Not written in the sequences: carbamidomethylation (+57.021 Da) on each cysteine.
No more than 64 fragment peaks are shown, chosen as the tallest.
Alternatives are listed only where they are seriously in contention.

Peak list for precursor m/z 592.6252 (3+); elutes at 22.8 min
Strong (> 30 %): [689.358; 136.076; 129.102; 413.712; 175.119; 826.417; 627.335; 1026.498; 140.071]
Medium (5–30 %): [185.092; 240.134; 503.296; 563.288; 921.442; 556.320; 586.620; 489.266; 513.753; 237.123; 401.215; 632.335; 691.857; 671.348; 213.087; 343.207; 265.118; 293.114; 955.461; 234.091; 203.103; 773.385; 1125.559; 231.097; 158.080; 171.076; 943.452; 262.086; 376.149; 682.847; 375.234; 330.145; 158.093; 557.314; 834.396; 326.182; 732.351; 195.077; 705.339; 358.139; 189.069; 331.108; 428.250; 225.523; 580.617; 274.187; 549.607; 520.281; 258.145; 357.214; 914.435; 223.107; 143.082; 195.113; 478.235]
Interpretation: ETYEKVAEHGEQTVR
Match confidence: 99%
Alternatives: -
Formula: C75H118N22O28 | Precursor mass error: +2.9 ppm | Share of listed intensity explained: 67% | Bonds covered: 14 of 14 | Protein: Heparin-binding hemagglutinin (OGH68_16720, A0ABY6I8D3) | Observed mass: 1774.854 Da
Peak identities:
m/z 689.358: y6
m/z 136.076: immonium Y
m/z 413.712: y7²⁺
m/z 175.119: y1
m/z 826.417: y7
m/z 627.335: y11²⁺
m/z 1026.498: y9
m/z 240.134: internal EK-H2O
m/z 503.296: y4
m/z 563.288: y10²⁺
m/z 586.620: prec-H2O³⁺
m/z 513.753: y9²⁺
m/z 237.123: internal TY-CO
m/z 632.335: y5
m/z 691.857: y12²⁺
m/z 671.348: y6-H2O
m/z 213.087: b2-H2O
m/z 265.118: internal TY
m/z 293.114: internal YE
m/z 955.461: y8
m/z 203.103: a2
m/z 773.385: y13²⁺
m/z 1125.559: y10
m/z 231.097: b2
m/z 376.149: b3-H2O
m/z 682.847: y12-H2O²⁺
m/z 375.234: y3
m/z 158.093: y1-NH3
m/z 732.351: b6-H2O
m/z 428.250: internal EKVA
m/z 274.187: y2
m/z 549.607: y14³⁺
m/z 520.281: internal YEKV
m/z 258.145: internal EK
m/z 357.214: internal EKV
m/z 478.235: y8²⁺

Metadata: The analysed material came from Streptomyces peucetius subsp. caesius. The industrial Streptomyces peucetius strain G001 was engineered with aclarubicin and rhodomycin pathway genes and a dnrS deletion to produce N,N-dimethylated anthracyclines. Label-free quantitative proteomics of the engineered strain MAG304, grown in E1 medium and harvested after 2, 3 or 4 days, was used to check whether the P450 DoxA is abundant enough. Digestion of the proteins employed trypsin. Peptides were fragmented with HCD and the spectra were recorded on Q Exactive HF.